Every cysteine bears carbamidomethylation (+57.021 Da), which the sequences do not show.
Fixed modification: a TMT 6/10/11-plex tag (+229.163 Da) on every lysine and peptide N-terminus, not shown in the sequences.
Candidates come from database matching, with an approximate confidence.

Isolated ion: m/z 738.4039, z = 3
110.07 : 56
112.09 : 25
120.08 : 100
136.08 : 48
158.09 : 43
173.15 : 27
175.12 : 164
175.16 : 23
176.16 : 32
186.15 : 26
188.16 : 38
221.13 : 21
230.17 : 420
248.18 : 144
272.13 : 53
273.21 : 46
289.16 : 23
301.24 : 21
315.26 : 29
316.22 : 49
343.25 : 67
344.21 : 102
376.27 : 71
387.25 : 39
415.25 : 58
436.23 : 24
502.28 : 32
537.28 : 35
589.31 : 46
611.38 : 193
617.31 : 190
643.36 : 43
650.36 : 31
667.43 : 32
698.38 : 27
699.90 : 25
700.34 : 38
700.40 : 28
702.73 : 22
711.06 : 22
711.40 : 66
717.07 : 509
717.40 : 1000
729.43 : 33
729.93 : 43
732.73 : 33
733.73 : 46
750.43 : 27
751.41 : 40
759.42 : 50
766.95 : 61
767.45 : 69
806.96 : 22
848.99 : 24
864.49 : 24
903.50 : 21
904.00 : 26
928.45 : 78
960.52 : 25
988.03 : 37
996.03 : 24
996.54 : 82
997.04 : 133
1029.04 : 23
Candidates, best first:
1. NASDM(+15.99)IDKLTLTFNR	0.99
Error: -1.3 ppm
Explained intensity: 67%
Bonds covered: 12 of 14
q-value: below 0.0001
Organism: Mus musculus
Precursor neutral mass: 2212.190 Da
Order not fixed by the main ion series: M5-D7
Peak labels:
m/z 175.12: y1
m/z 289.16: y2
m/z 436.23: y3
m/z 537.28: y4
m/z 650.36: y5
m/z 751.41: y6
m/z 864.49: y7
m/z 611.38: y8++
m/z 344.21: b1
m/z 415.25: b2
m/z 502.28: b3
m/z 617.31: b4
m/z 158.09: y1-NH3
m/z 272.13: y2-NH3
m/z 700.34: b5-CH4SO
m/z 928.45: b7-CH4SO
m/z 316.22: a1
m/z 387.25: a2
m/z 589.31: a4
m/z 717.07: parent-CH4SO+++
m/z 732.73: parent-NH3+++
m/z 112.09: R-NH3 immonium
m/z 120.08: F immonium
m/z 230.17: intact tag
m/z 717.40: parent-CH4SO+++ iso1

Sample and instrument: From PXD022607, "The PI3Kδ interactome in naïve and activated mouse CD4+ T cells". organism=Mus musculus. Sample details: material: CD4+ T cell blasts; extract: streptavidin affinity purification; mixed: p110δ-AviTag vs control pull-down, unstimulated vs TCR-stimulated. Digested with trypsin. Spectra were acquired by HCD fragmentation; the instrument was Q Exactive Plus.